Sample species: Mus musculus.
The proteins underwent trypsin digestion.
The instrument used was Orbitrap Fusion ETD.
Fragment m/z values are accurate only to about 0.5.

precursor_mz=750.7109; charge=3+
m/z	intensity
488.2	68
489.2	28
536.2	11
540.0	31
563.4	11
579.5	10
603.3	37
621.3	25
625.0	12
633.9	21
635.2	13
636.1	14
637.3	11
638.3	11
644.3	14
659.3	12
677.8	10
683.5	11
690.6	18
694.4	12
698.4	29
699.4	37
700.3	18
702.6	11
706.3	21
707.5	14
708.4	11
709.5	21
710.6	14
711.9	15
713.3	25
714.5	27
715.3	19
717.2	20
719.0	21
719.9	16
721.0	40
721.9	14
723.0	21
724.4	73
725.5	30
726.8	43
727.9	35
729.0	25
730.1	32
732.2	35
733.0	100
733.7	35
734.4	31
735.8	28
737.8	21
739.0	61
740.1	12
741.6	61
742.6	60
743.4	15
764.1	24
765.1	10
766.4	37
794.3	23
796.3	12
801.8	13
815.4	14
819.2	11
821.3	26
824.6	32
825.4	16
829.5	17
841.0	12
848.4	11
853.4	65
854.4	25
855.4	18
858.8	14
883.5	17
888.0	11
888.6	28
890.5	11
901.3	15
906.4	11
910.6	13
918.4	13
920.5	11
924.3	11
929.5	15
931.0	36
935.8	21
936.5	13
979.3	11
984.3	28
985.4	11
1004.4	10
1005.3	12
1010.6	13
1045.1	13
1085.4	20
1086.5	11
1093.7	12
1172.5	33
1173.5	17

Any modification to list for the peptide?
No reportable modification.

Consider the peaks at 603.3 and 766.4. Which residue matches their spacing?
A difference of 163.1 is observed; it matches tyrosine (Y), residue mass 163.1.

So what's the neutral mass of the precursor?
The m/z less the proton mass (1.00728), all multiplied by 3, is 2249.111 Da.

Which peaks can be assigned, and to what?
603.3 -> y5, 766.4 -> y6, 853.4 -> y7, 1085.4 -> y9, 1172.5 -> y10, 764.1 -> y14++, 890.5 -> y17++, 724.4 -> b7, 540.0 -> b11++, 633.9 -> b13++, 699.4 -> b14++, 824.6 -> b16++, 706.3 -> b7-H2O or y13-H2O++, 725.5 -> b7 isotope, 854.4 -> y7 isotope, 1086.5 -> y9 isotope, 1173.5 -> y10 isotope

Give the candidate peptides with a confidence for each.
GRKEPGVPASVSTMSYGELER
Assignment confidence: 0.99

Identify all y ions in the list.
y5, y6, y7, y9, y10, y14 and y17.

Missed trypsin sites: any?
The count is 2, after R2 and K3.

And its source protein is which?
Myosin-14 (Myh14, Q6URW6), residues 220 to 240.

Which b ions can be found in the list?
b7, b11, b13, b14 and b16.